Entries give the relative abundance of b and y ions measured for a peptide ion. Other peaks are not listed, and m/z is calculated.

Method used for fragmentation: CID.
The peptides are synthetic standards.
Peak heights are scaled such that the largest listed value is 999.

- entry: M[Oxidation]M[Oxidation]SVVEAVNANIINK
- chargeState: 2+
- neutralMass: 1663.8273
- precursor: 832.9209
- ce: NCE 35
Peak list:
moz=261.1557; RelativeIntensity=93; label=y2
moz=295.0781; RelativeIntensity=177; label=b2
moz=374.2398; RelativeIntensity=217; label=y3
moz=382.1101; RelativeIntensity=53; label=b3
moz=443.2613; RelativeIntensity=8; label=y8++
moz=481.1785; RelativeIntensity=205; label=b4
moz=487.3239; RelativeIntensity=100; label=y4
moz=543.3011; RelativeIntensity=5; label=y10++
moz=580.2469; RelativeIntensity=222; label=b5
moz=601.3668; RelativeIntensity=243; label=y5
moz=642.3695; RelativeIntensity=9; label=y12++
moz=672.4039; RelativeIntensity=194; label=y6
moz=709.2896; RelativeIntensity=132; label=b6
moz=759.4033; RelativeIntensity=24; label=y14++
moz=780.3267; RelativeIntensity=165; label=b7
moz=786.4468; RelativeIntensity=811; label=y7
moz=879.3951; RelativeIntensity=237; label=b8
moz=885.5153; RelativeIntensity=423; label=y8
moz=956.5524; RelativeIntensity=570; label=y9
moz=993.4380; RelativeIntensity=86; label=b9
moz=1064.4751; RelativeIntensity=123; label=b10
moz=1085.5950; RelativeIntensity=871; label=y10
moz=1178.5181; RelativeIntensity=79; label=b11
moz=1184.6633; RelativeIntensity=999; label=y11
moz=1283.7318; RelativeIntensity=147; label=y12
moz=1291.6021; RelativeIntensity=219; label=b12
moz=1370.7638; RelativeIntensity=270; label=y13
moz=1404.6862; RelativeIntensity=113; label=b13
moz=1517.7992; RelativeIntensity=16; label=y14
moz=1518.7291; RelativeIntensity=51; label=b14

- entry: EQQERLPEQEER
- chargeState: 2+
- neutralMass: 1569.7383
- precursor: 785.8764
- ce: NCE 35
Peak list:
moz=258.1085; RelativeIntensity=63; label=b2
moz=304.1616; RelativeIntensity=529; label=y2
moz=386.1670; RelativeIntensity=44; label=b3
moz=433.2041; RelativeIntensity=51; label=y3
moz=505.7487; RelativeIntensity=13; label=b8++
moz=528.7753; RelativeIntensity=235; label=y8++
moz=561.2627; RelativeIntensity=477; label=y4
moz=593.2966; RelativeIntensity=37; label=y9++
moz=657.3259; RelativeIntensity=77; label=y10++
moz=671.3107; RelativeIntensity=405; label=b5
moz=690.3053; RelativeIntensity=141; label=y5
moz=698.8206; RelativeIntensity=29; label=b11++
moz=721.3552; RelativeIntensity=999; label=y11++
moz=881.4476; RelativeIntensity=55; label=b7
moz=900.4421; RelativeIntensity=359; label=y7
moz=1010.4902; RelativeIntensity=520; label=b8
moz=1056.5432; RelativeIntensity=34; label=y8
moz=1138.5487; RelativeIntensity=121; label=b9
moz=1267.5913; RelativeIntensity=558; label=b10
moz=1396.6339; RelativeIntensity=342; label=b11

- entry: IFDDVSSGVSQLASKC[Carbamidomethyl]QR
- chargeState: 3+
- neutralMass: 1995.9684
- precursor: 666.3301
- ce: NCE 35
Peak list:
moz=232.1077; RelativeIntensity=7; label=y3++
moz=261.1598; RelativeIntensity=133; label=b2
moz=296.1552; RelativeIntensity=11; label=y4++
moz=303.1775; RelativeIntensity=3; label=y2
moz=339.6712; RelativeIntensity=9; label=y5++
moz=375.1898; RelativeIntensity=21; label=y6++
moz=376.1867; RelativeIntensity=56; label=b3
moz=463.2082; RelativeIntensity=18; label=y3
moz=491.2137; RelativeIntensity=45; label=b4
moz=539.2771; RelativeIntensity=54; label=y9++
moz=590.2820; RelativeIntensity=170; label=b5
moz=591.3032; RelativeIntensity=72; label=y4
moz=617.3221; RelativeIntensity=107; label=y11++
moz=660.8381; RelativeIntensity=93; label=y12++
moz=677.3141; RelativeIntensity=28; label=b6
moz=678.3351; RelativeIntensity=9; label=y5
moz=704.3541; RelativeIntensity=617; label=y13++
moz=749.3723; RelativeIntensity=22; label=y6
moz=753.8883; RelativeIntensity=233; label=y14++
moz=764.3461; RelativeIntensity=16; label=b7
moz=767.8910; RelativeIntensity=7; label=b15++
moz=811.4017; RelativeIntensity=303; label=y15++
moz=821.3676; RelativeIntensity=20; label=b8
moz=862.4564; RelativeIntensity=19; label=y7
moz=868.9152; RelativeIntensity=999; label=y16++
moz=920.4360; RelativeIntensity=9; label=b9
moz=942.4495; RelativeIntensity=346; label=y17++
moz=990.5150; RelativeIntensity=11; label=y8
moz=1007.4680; RelativeIntensity=4; label=b10
moz=1077.5470; RelativeIntensity=17; label=y9
moz=1135.5266; RelativeIntensity=5; label=b11
moz=1176.6154; RelativeIntensity=2; label=y10
moz=1248.6107; RelativeIntensity=3; label=b12
moz=1319.6478; RelativeIntensity=3; label=b13
moz=1320.6688; RelativeIntensity=1; label=y12

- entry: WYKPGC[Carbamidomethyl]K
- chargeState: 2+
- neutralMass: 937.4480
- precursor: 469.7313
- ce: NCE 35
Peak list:
moz=147.1128; RelativeIntensity=10; label=y1
moz=231.1125; RelativeIntensity=5; label=y4++
moz=288.1525; RelativeIntensity=6; label=b4++
moz=295.1600; RelativeIntensity=11; label=y5++
moz=307.1435; RelativeIntensity=12; label=y2
moz=350.1499; RelativeIntensity=65; label=b2
moz=364.1649; RelativeIntensity=13; label=y3
moz=461.2177; RelativeIntensity=999; label=y4
moz=478.2449; RelativeIntensity=10; label=b3
moz=575.2977; RelativeIntensity=7; label=b4
moz=589.3126; RelativeIntensity=218; label=y5
moz=632.3191; RelativeIntensity=6; label=b5
moz=752.3760; RelativeIntensity=58; label=y6
moz=792.3497; RelativeIntensity=24; label=b6

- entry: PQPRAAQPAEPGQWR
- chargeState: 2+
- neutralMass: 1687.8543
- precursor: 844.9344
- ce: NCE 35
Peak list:
moz=323.1714; RelativeIntensity=2; label=b3
moz=361.1983; RelativeIntensity=17; label=y2
moz=375.2063; RelativeIntensity=12; label=b7++
moz=422.2090; RelativeIntensity=1; label=y7++
moz=459.2512; RelativeIntensity=35; label=b9++
moz=479.2725; RelativeIntensity=37; label=b4
moz=489.2568; RelativeIntensity=13; label=y3
moz=534.7647; RelativeIntensity=4; label=y9++
moz=546.2783; RelativeIntensity=12; label=y4
moz=550.3096; RelativeIntensity=19; label=b5
moz=570.2833; RelativeIntensity=15; label=y10++
moz=572.2989; RelativeIntensity=16; label=b11++
moz=605.8018; RelativeIntensity=3; label=y11++
moz=621.3467; RelativeIntensity=36; label=b6
moz=643.3311; RelativeIntensity=994; label=y5
moz=664.8389; RelativeIntensity=10; label=b13++
moz=732.3787; RelativeIntensity=169; label=y13++
moz=749.4053; RelativeIntensity=147; label=b7
moz=757.8786; RelativeIntensity=17; label=b14++
moz=772.3737; RelativeIntensity=29; label=y6
moz=796.4080; RelativeIntensity=23; label=y14++
moz=846.4581; RelativeIntensity=1; label=b8
moz=917.4952; RelativeIntensity=67; label=b9
moz=940.4636; RelativeIntensity=249; label=y8
moz=1046.5377; RelativeIntensity=999; label=b10
moz=1068.5221; RelativeIntensity=35; label=y9
moz=1139.5592; RelativeIntensity=62; label=y10
moz=1143.5906; RelativeIntensity=6; label=b11
moz=1200.6119; RelativeIntensity=15; label=b12
moz=1210.5963; RelativeIntensity=128; label=y11
moz=1328.6705; RelativeIntensity=38; label=b13
moz=1366.6975; RelativeIntensity=1; label=y12
moz=1463.7502; RelativeIntensity=7; label=y13
moz=1514.7499; RelativeIntensity=56; label=b14

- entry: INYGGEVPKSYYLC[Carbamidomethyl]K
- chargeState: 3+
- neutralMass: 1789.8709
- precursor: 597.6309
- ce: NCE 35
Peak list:
moz=228.1343; RelativeIntensity=65; label=b2
moz=292.1490; RelativeIntensity=1; label=y4++
moz=307.1435; RelativeIntensity=2; label=y2
moz=391.1976; RelativeIntensity=26; label=b3
moz=417.1967; RelativeIntensity=1; label=y6++
moz=420.2275; RelativeIntensity=4; label=y3
moz=448.2191; RelativeIntensity=4; label=b4
moz=479.7533; RelativeIntensity=1; label=b9++
moz=481.2442; RelativeIntensity=4; label=y7++
moz=505.2405; RelativeIntensity=2; label=b5
moz=523.2693; RelativeIntensity=2; label=b10++
moz=529.7706; RelativeIntensity=46; label=y8++
moz=579.3048; RelativeIntensity=42; label=y9++
moz=583.2908; RelativeIntensity=15; label=y4
moz=634.2831; RelativeIntensity=2; label=b6
moz=643.8261; RelativeIntensity=17; label=y10++
moz=672.3369; RelativeIntensity=120; label=y11++
moz=686.3326; RelativeIntensity=1; label=b12++
moz=700.8476; RelativeIntensity=305; label=y12++
moz=733.3515; RelativeIntensity=4; label=b7
moz=742.8746; RelativeIntensity=1; label=b13++
moz=746.3542; RelativeIntensity=3; label=y5
moz=782.3792; RelativeIntensity=999; label=y13++
moz=822.8900; RelativeIntensity=4; label=b14++
moz=833.3862; RelativeIntensity=8; label=y6
moz=839.4007; RelativeIntensity=254; label=y14++
moz=958.4993; RelativeIntensity=1; label=b9
moz=961.4811; RelativeIntensity=1; label=y7
moz=1045.5312; RelativeIntensity=1; label=b10
moz=1058.5339; RelativeIntensity=8; label=y8
moz=1157.6023; RelativeIntensity=1; label=y9
moz=1208.5946; RelativeIntensity=1; label=b11
moz=1343.6664; RelativeIntensity=1; label=y11
moz=1371.6580; RelativeIntensity=1; label=b12
moz=1400.6879; RelativeIntensity=1; label=y12
moz=1484.7421; RelativeIntensity=1; label=b13

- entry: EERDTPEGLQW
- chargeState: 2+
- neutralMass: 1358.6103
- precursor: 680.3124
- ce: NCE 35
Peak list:
moz=205.0972; RelativeIntensity=128; label=y1
moz=259.0925; RelativeIntensity=18; label=b2
moz=316.1377; RelativeIntensity=271; label=b5++
moz=333.1557; RelativeIntensity=335; label=y2
moz=364.6641; RelativeIntensity=2; label=b6++
moz=415.1936; RelativeIntensity=48; label=b3
moz=429.1854; RelativeIntensity=22; label=b7++
moz=446.2398; RelativeIntensity=41; label=y3
moz=457.6961; RelativeIntensity=39; label=b8++
moz=503.2613; RelativeIntensity=155; label=y4
moz=514.2382; RelativeIntensity=386; label=b9++
moz=530.2205; RelativeIntensity=99; label=b4
moz=551.2698; RelativeIntensity=26; label=y9++
moz=578.2675; RelativeIntensity=999; label=b10++
moz=615.7911; RelativeIntensity=36; label=y10++
moz=631.2682; RelativeIntensity=606; label=b5
moz=632.3038; RelativeIntensity=165; label=y5
moz=728.3210; RelativeIntensity=26; label=b6
moz=729.3566; RelativeIntensity=611; label=y6
moz=830.4043; RelativeIntensity=64; label=y7
moz=857.3635; RelativeIntensity=377; label=b7
moz=914.3850; RelativeIntensity=128; label=b8
moz=945.4312; RelativeIntensity=31; label=y8
moz=1027.4691; RelativeIntensity=793; label=b9
moz=1101.5323; RelativeIntensity=27; label=y9
moz=1155.5277; RelativeIntensity=526; label=b10
moz=1230.5750; RelativeIntensity=5; label=y10

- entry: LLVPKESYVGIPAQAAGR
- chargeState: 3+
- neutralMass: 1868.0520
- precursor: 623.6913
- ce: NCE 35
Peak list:
moz=227.1754; RelativeIntensity=78; label=b2
moz=232.1404; RelativeIntensity=20; label=y2
moz=251.6402; RelativeIntensity=6; label=y5++
moz=276.1994; RelativeIntensity=2; label=b5++
moz=287.1588; RelativeIntensity=3; label=y6++
moz=303.1775; RelativeIntensity=43; label=y3
moz=326.2438; RelativeIntensity=154; label=b3
moz=335.6852; RelativeIntensity=496; label=y7++
moz=374.2146; RelativeIntensity=42; label=y4
moz=384.2367; RelativeIntensity=2; label=b7++
moz=392.2272; RelativeIntensity=15; label=y8++
moz=420.7379; RelativeIntensity=20; label=y9++
moz=423.2966; RelativeIntensity=8; label=b4
moz=465.7684; RelativeIntensity=13; label=b8++
moz=470.2722; RelativeIntensity=18; label=y10++
moz=502.2732; RelativeIntensity=50; label=y5
moz=515.3026; RelativeIntensity=34; label=b9++
moz=543.8134; RelativeIntensity=97; label=b10++
moz=551.3915; RelativeIntensity=27; label=b5
moz=573.3104; RelativeIntensity=39; label=y6
moz=595.3198; RelativeIntensity=34; label=y12++
moz=600.3553; RelativeIntensity=875; label=b11++
moz=648.8817; RelativeIntensity=32; label=b12++
moz=659.8411; RelativeIntensity=9; label=y13++
moz=670.3631; RelativeIntensity=999; label=y7
moz=680.4341; RelativeIntensity=5; label=b6
moz=684.4003; RelativeIntensity=25; label=b13++
moz=723.8886; RelativeIntensity=1; label=y14++
moz=748.4296; RelativeIntensity=21; label=b14++
moz=767.4662; RelativeIntensity=3; label=b7
moz=772.4150; RelativeIntensity=114; label=y15++
moz=783.4471; RelativeIntensity=86; label=y8
moz=783.9481; RelativeIntensity=86; label=b15++
moz=819.4667; RelativeIntensity=52; label=b16++
moz=821.9492; RelativeIntensity=52; label=y16++
moz=840.4686; RelativeIntensity=62; label=y9
moz=847.9774; RelativeIntensity=10; label=b17++
moz=878.4912; RelativeIntensity=12; label=y17++
moz=930.5295; RelativeIntensity=23; label=b8
moz=939.5370; RelativeIntensity=2; label=y10
moz=1029.5979; RelativeIntensity=34; label=b9
moz=1086.6194; RelativeIntensity=80; label=b10
moz=1102.6003; RelativeIntensity=4; label=y11
moz=1199.7035; RelativeIntensity=146; label=b11

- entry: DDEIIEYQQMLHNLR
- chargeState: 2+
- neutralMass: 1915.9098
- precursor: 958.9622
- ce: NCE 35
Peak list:
moz=288.2030; RelativeIntensity=39; label=y2
moz=360.1038; RelativeIntensity=376; label=b3
moz=402.2459; RelativeIntensity=265; label=y3
moz=456.2476; RelativeIntensity=32; label=y7++
moz=473.1878; RelativeIntensity=356; label=b4
moz=520.2769; RelativeIntensity=17; label=y8++
moz=539.3049; RelativeIntensity=899; label=y4
moz=586.2719; RelativeIntensity=133; label=b5
moz=601.8086; RelativeIntensity=180; label=y9++
moz=652.3889; RelativeIntensity=616; label=y5
moz=666.3299; RelativeIntensity=286; label=y10++
moz=715.3145; RelativeIntensity=203; label=b6
moz=722.8719; RelativeIntensity=638; label=y11++
moz=758.3428; RelativeIntensity=10; label=b12++
moz=779.4139; RelativeIntensity=283; label=y12++
moz=783.4294; RelativeIntensity=576; label=y6
moz=815.3643; RelativeIntensity=23; label=b13++
moz=843.9352; RelativeIntensity=297; label=y13++
moz=878.3778; RelativeIntensity=186; label=b7
moz=901.4487; RelativeIntensity=552; label=y14++
moz=911.4880; RelativeIntensity=642; label=y7
moz=1006.4364; RelativeIntensity=121; label=b8
moz=1039.5465; RelativeIntensity=735; label=y8
moz=1134.4950; RelativeIntensity=163; label=b9
moz=1202.6099; RelativeIntensity=928; label=y9
moz=1265.5354; RelativeIntensity=319; label=b10
moz=1331.6525; RelativeIntensity=999; label=y10
moz=1378.6195; RelativeIntensity=168; label=b11
moz=1444.7366; RelativeIntensity=389; label=y11
moz=1515.6785; RelativeIntensity=296; label=b12
moz=1557.8206; RelativeIntensity=14; label=y12
moz=1629.7213; RelativeIntensity=97; label=b13
moz=1742.8054; RelativeIntensity=154; label=b14

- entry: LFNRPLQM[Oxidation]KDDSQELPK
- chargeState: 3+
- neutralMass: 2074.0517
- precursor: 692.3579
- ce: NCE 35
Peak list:
moz=244.1656; RelativeIntensity=377; label=y2
moz=261.1598; RelativeIntensity=63; label=b2
moz=266.1555; RelativeIntensity=13; label=b4++
moz=357.2496; RelativeIntensity=156; label=y3
moz=371.2239; RelativeIntensity=23; label=b6++
moz=375.2027; RelativeIntensity=18; label=b3
moz=408.7085; RelativeIntensity=9; label=y7++
moz=435.2532; RelativeIntensity=65; label=b7++
moz=466.2220; RelativeIntensity=6; label=y8++
moz=486.2922; RelativeIntensity=60; label=y4
moz=508.7709; RelativeIntensity=127; label=b8++
moz=530.2695; RelativeIntensity=92; label=y9++
moz=531.3038; RelativeIntensity=355; label=b4
moz=572.8184; RelativeIntensity=164; label=b9++
moz=603.7872; RelativeIntensity=152; label=y10++
moz=614.3508; RelativeIntensity=122; label=y5
moz=628.3566; RelativeIntensity=127; label=b5
moz=630.3319; RelativeIntensity=180; label=b10++
moz=667.8165; RelativeIntensity=37; label=y11++
moz=687.8453; RelativeIntensity=9; label=b11++
moz=701.3828; RelativeIntensity=229; label=y6
moz=724.3585; RelativeIntensity=21; label=y12++
moz=731.3614; RelativeIntensity=53; label=b12++
moz=741.4406; RelativeIntensity=324; label=b6
moz=772.8849; RelativeIntensity=144; label=y13++
moz=795.3907; RelativeIntensity=126; label=b13++
moz=816.4098; RelativeIntensity=424; label=y7
moz=850.9354; RelativeIntensity=96; label=y14++
moz=859.9120; RelativeIntensity=528; label=b14++
moz=869.4992; RelativeIntensity=475; label=b7
moz=907.9569; RelativeIntensity=776; label=y15++
moz=916.4540; RelativeIntensity=999; label=b15++
moz=931.4367; RelativeIntensity=685; label=y8
moz=1016.5346; RelativeIntensity=213; label=b8
moz=1059.5317; RelativeIntensity=166; label=y9
moz=1144.6295; RelativeIntensity=27; label=b9
moz=1206.5671; RelativeIntensity=51; label=y10
moz=1259.6565; RelativeIntensity=19; label=b10
moz=1374.6835; RelativeIntensity=17; label=b11
moz=1447.7097; RelativeIntensity=3; label=y12
moz=1461.7155; RelativeIntensity=3; label=b12

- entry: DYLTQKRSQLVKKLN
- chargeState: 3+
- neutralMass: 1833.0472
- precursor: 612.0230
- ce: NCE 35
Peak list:
moz=246.1448; RelativeIntensity=45; label=y2
moz=279.0975; RelativeIntensity=284; label=b2
moz=301.2052; RelativeIntensity=6; label=y5++
moz=374.2398; RelativeIntensity=98; label=y3
moz=375.1951; RelativeIntensity=25; label=b6++
moz=392.1816; RelativeIntensity=97; label=b3
moz=421.7766; RelativeIntensity=16; label=y7++
moz=453.2456; RelativeIntensity=53; label=b7++
moz=465.2926; RelativeIntensity=17; label=y8++
moz=493.2293; RelativeIntensity=80; label=b4
moz=496.7616; RelativeIntensity=55; label=b8++
moz=502.3347; RelativeIntensity=92; label=y4
moz=543.3431; RelativeIntensity=179; label=y9++
moz=560.7909; RelativeIntensity=40; label=b9++
moz=607.3906; RelativeIntensity=1; label=y10++
moz=617.3329; RelativeIntensity=11; label=b10++
moz=621.2878; RelativeIntensity=18; label=b5
moz=666.8671; RelativeIntensity=42; label=b11++
moz=671.4199; RelativeIntensity=263; label=y11++
moz=714.4872; RelativeIntensity=135; label=y6
moz=721.9437; RelativeIntensity=999; label=y12++
moz=730.9146; RelativeIntensity=263; label=b12++
moz=749.3828; RelativeIntensity=17; label=b6
moz=778.4858; RelativeIntensity=655; label=y13++
moz=794.9621; RelativeIntensity=524; label=b13++
moz=842.5458; RelativeIntensity=236; label=y7
moz=851.5042; RelativeIntensity=375; label=b14++
moz=860.0174; RelativeIntensity=12; label=y14++
moz=905.4839; RelativeIntensity=11; label=b7
moz=929.5778; RelativeIntensity=27; label=y8
moz=992.5160; RelativeIntensity=12; label=b8
moz=1085.6790; RelativeIntensity=6; label=y9
moz=1120.5746; RelativeIntensity=7; label=b9
moz=1213.7739; RelativeIntensity=1; label=y10
moz=1233.6586; RelativeIntensity=8; label=b10
moz=1332.7271; RelativeIntensity=17; label=b11
moz=1442.8801; RelativeIntensity=1; label=y12
moz=1460.8220; RelativeIntensity=3; label=b12

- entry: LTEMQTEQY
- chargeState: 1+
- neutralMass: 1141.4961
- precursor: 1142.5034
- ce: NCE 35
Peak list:
moz=344.1816; RelativeIntensity=17; label=b3
moz=439.1823; RelativeIntensity=3; label=y3
moz=475.2221; RelativeIntensity=39; label=b4
moz=540.2300; RelativeIntensity=57; label=y4
moz=603.2807; RelativeIntensity=263; label=b5
moz=668.2886; RelativeIntensity=187; label=y5
moz=704.3284; RelativeIntensity=218; label=b6
moz=799.3291; RelativeIntensity=193; label=y6
moz=833.3710; RelativeIntensity=560; label=b7
moz=928.3717; RelativeIntensity=75; label=y7
moz=961.4295; RelativeIntensity=999; label=b8
moz=1029.4193; RelativeIntensity=14; label=y8

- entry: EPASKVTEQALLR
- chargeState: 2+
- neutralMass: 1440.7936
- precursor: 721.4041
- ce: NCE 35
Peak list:
moz=227.1026; RelativeIntensity=3; label=b2
moz=288.2030; RelativeIntensity=41; label=y2
moz=298.1397; RelativeIntensity=8; label=b3
moz=357.1951; RelativeIntensity=4; label=b7++
moz=365.2163; RelativeIntensity=5; label=y6++
moz=385.1718; RelativeIntensity=10; label=b4
moz=401.2871; RelativeIntensity=54; label=y3
moz=465.2744; RelativeIntensity=16; label=y8++
moz=472.3242; RelativeIntensity=77; label=y4
moz=485.7456; RelativeIntensity=1; label=b9++
moz=513.2667; RelativeIntensity=28; label=b5
moz=521.2642; RelativeIntensity=6; label=b10++
moz=529.3218; RelativeIntensity=40; label=y9++
moz=572.8379; RelativeIntensity=186; label=y10++
moz=600.3828; RelativeIntensity=217; label=y5
moz=608.3564; RelativeIntensity=287; label=y11++
moz=612.3351; RelativeIntensity=64; label=b6
moz=634.3483; RelativeIntensity=8; label=b12++
moz=656.8828; RelativeIntensity=999; label=y12++
moz=729.4254; RelativeIntensity=103; label=y6
moz=830.4730; RelativeIntensity=524; label=y7
moz=842.4254; RelativeIntensity=63; label=b8
moz=929.5414; RelativeIntensity=589; label=y8
moz=970.4840; RelativeIntensity=25; label=b9
moz=1041.5211; RelativeIntensity=19; label=b10
moz=1057.6365; RelativeIntensity=62; label=y9
moz=1144.6685; RelativeIntensity=89; label=y10
moz=1154.6052; RelativeIntensity=16; label=b11
moz=1215.7056; RelativeIntensity=29; label=y11
moz=1267.6892; RelativeIntensity=32; label=b12
moz=1312.7583; RelativeIntensity=6; label=y12

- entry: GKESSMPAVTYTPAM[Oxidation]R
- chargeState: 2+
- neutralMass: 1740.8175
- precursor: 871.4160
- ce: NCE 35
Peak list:
moz=315.1663; RelativeIntensity=14; label=b3
moz=322.1544; RelativeIntensity=4; label=y2
moz=393.1915; RelativeIntensity=5; label=y3
moz=402.1983; RelativeIntensity=24; label=b4
moz=444.2182; RelativeIntensity=6; label=b9++
moz=489.2303; RelativeIntensity=22; label=b5
moz=490.2442; RelativeIntensity=135; label=y4
moz=513.2579; RelativeIntensity=5; label=y9++
moz=591.2919; RelativeIntensity=90; label=y5
moz=620.2708; RelativeIntensity=295; label=b6
moz=627.3045; RelativeIntensity=19; label=y11++
moz=675.3239; RelativeIntensity=9; label=b13++
moz=714.3365; RelativeIntensity=13; label=y13++
moz=717.3236; RelativeIntensity=35; label=b7
moz=754.3552; RelativeIntensity=134; label=y6
moz=784.3602; RelativeIntensity=30; label=b15++
moz=788.3607; RelativeIntensity=42; label=b8
moz=855.4029; RelativeIntensity=338; label=y7
moz=887.4291; RelativeIntensity=152; label=b9
moz=954.4713; RelativeIntensity=50; label=y8
moz=988.4768; RelativeIntensity=64; label=b10
moz=1025.5084; RelativeIntensity=33; label=y9
moz=1122.5612; RelativeIntensity=999; label=y10
moz=1151.5402; RelativeIntensity=88; label=b11
moz=1252.5878; RelativeIntensity=149; label=b12
moz=1253.6017; RelativeIntensity=163; label=y11
moz=1340.6337; RelativeIntensity=36; label=y12
moz=1420.6777; RelativeIntensity=2; label=b14
moz=1427.6658; RelativeIntensity=53; label=y13
moz=1556.7084; RelativeIntensity=11; label=y14
moz=1567.7131; RelativeIntensity=9; label=b15